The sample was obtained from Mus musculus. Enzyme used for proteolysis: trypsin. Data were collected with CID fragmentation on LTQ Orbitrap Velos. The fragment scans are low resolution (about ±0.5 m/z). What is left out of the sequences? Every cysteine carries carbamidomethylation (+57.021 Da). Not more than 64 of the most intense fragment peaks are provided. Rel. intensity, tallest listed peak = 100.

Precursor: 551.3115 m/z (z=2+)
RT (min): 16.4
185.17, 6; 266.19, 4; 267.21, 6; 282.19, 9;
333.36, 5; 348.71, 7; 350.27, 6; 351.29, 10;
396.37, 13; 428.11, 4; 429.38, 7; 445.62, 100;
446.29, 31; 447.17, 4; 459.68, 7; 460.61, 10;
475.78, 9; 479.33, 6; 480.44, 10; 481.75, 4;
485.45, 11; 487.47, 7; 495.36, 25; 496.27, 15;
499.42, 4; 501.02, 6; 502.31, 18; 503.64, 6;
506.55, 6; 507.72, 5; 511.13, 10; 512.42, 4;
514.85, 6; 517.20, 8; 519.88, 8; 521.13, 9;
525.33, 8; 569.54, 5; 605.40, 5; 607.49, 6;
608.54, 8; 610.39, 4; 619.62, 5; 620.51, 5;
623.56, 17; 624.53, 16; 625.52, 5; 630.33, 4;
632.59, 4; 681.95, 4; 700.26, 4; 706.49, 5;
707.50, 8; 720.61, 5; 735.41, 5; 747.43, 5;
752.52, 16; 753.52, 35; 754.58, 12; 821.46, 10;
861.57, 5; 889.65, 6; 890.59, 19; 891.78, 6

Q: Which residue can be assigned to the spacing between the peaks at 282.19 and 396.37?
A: That is a gap of 114.18, so it matches asparagine (N) (residue mass 114.04).

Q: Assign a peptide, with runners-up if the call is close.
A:
1. VIHEQVNPR[+10.0083] (prob. 0.99)

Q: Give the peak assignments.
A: y2 +PR[+10.0083] 282.19, y3 +N 396.37, y4 +V 495.36, y5 +Q 623.56, y6 +E 752.52, y7^2 +H 445.62, b3 +VIH 350.27, b4 +E 479.33, b5 +Q 607.49, b6 +V 706.49, y5-H2O 605.40